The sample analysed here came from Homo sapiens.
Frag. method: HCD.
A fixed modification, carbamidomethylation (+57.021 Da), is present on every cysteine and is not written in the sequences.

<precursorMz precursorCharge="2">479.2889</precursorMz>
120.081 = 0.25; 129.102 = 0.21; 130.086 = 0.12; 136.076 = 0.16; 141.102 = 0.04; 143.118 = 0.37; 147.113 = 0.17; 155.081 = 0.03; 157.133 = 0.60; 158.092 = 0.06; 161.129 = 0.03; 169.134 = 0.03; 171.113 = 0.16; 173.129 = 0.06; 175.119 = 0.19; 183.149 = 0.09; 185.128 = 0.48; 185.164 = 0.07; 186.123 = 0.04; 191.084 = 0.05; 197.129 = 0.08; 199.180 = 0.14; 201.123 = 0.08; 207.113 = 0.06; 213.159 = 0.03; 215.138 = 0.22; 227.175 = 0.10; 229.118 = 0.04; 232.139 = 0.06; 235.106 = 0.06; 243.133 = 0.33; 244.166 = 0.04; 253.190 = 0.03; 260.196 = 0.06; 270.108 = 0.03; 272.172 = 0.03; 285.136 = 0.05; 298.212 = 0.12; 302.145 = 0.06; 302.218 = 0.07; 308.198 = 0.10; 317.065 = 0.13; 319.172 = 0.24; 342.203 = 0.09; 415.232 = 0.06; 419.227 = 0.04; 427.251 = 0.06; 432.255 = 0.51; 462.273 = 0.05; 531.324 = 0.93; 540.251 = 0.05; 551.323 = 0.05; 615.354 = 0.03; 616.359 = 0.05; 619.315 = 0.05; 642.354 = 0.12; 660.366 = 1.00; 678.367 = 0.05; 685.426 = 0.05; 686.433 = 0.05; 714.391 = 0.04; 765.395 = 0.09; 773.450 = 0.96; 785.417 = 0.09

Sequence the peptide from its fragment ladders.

With a charge of 2+, the precursor at m/z 479.2889 amounts to 956.563 Da as a neutral molecule.

y ladder (C-terminus first), start = water + proton (19.018):
y1 175.119: +156.101 = R
y2 232.139: +57.020 = G
y3 319.172: +87.033 = S
y4 432.255: +113.083 = L/I
y5 531.324: +99.069 = V
y6 660.366: +129.042 = E
y7 773.450: +113.084 = L/I
Step from the final y ion to the whole peptide (MH+): 184.12 = a gap that may be A + L/I (this step gives no order)

b ladder as read from the N-terminus, with a proton (1.007) as the base:
b2 185.128: +184.121 = a gap that may be A + L/I (this step gives no order)
b3 298.212: +113.084 = L/I
b4 427.251: +129.039 = E

Result: <184.121>LEVLSGR, incomplete where a mass is shown. I and L are not distinguished.

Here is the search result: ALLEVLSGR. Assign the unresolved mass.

184.121 Da is AL, whose residues add up to 184.121.
Whole peptide: calculated 956.565 Da, measured 956.563.

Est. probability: 0.99
Annotation: 157.133 is a2 | 158.092 is y1-17 | 173.129 is int(LS-28) | 175.119 is y1 | 185.128 is b2 | 185.164 is int(VL-28) | 199.180 is int(LL-28) | 201.123 is int(LS) | 213.159 is int(VL) | 215.138 is int(LE-28) | 227.175 is int(LL) | 229.118 is int(EV) | 232.139 is y2 | 243.133 is int(LE) | 298.212 is b3 | 302.145 is y3-17 | 319.172 is y3 | 342.203 is int(LEV) | 415.232 is y4-17 | 427.251 is b4 | 432.255 is y4 | 531.324 is y5 | 642.354 is y6-18 | 660.366 is y6 | 773.450 is y7